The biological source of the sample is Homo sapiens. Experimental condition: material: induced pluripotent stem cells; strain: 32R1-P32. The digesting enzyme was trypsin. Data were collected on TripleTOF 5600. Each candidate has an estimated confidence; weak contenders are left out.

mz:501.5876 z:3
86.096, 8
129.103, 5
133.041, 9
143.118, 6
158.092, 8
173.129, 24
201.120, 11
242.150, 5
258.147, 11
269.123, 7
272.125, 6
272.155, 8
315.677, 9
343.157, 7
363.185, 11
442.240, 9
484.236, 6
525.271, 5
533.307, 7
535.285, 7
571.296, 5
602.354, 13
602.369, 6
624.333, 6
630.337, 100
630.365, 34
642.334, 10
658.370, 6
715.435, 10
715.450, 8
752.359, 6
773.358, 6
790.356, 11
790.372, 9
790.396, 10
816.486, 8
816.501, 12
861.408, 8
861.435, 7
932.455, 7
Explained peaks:
y3 +TDK 363.19
y6 +PGI 630.34
y6++ 315.68
y7 +C[Carbamidomethyl] 790.37
y8 +A 861.41
y9 +A 932.46
b2 +SI 201.12
b3 +A 272.16
b6 +VAE 571.30
b7 +A 642.33
y1-H2O 129.10
y5-H2O++ 258.15
y7-NH3 773.36
b7-H2O 624.33
a2 173.13
AVA internal 242.15
AEAA internal 343.16
PGITD internal 484.24
imm L/I 86.10
imm C(cam) 133.04
First choice: SIAVAEAAC[Carbamidomethyl]PGITDK - fairly high
Mods: carbamidomethylation on C9
Molecular formula: C63H107N17O23S
Theoretical neutral mass: 1501.7446 Da
Error: -2.4 ppm
Intensity explained: 59%
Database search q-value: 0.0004
Taxon: Homo sapiens
Precursor neutral mass: 1501.741 Da
Stretches of unproven order: S1-I2, V4-E6, P10-I12, T13-K15